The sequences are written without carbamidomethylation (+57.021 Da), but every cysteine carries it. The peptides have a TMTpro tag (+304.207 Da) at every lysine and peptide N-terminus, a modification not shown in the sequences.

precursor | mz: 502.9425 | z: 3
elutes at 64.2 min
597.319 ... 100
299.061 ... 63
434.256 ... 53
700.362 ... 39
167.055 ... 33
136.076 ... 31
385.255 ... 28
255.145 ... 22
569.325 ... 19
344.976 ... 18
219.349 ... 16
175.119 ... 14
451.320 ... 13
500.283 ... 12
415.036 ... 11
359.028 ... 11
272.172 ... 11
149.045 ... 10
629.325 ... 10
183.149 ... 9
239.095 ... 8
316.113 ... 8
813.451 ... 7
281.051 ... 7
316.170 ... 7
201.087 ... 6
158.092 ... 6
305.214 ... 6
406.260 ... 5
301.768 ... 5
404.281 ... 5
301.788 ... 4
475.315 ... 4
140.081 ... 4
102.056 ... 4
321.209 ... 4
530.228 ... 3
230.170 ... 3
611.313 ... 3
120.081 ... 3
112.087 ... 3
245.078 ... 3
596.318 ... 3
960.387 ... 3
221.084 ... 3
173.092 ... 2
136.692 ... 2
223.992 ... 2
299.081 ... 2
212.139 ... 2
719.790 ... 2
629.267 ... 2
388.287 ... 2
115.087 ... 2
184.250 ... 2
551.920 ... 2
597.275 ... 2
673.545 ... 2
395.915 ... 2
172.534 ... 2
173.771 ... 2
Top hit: EYPIAEDLPR
Probability: 99%
Theoretical neutral mass: 1505.8050 Da | Mass error: +0.4 ppm | Bond coverage: 9 of 9 | Order not shown by the fragments: none
Identified fragments:
102.056: E immonium
112.087: R-17 immonium
136.076: Y immonium
158.092: y1-17
173.092: int AE-28
175.119: y1
201.087: int AE
245.078: int ED
255.145: y2-17
272.172: y2
305.214: cleaved tag
316.113: int AED
385.255: y3
406.260: a1
434.256: b1
500.283: y4
569.325: a2
597.319: b2
611.313: y5-18
629.325: y5
700.362: y6
813.451: y7

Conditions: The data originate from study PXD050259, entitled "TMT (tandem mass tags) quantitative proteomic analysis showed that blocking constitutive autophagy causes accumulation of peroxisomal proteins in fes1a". The sample comes from Arabidopsis thaliana. Sample details: material: seedlings; medium: MS solid medium. Digested with trypsin. Instrument: Q Exactive HF (fragmentation by HCD).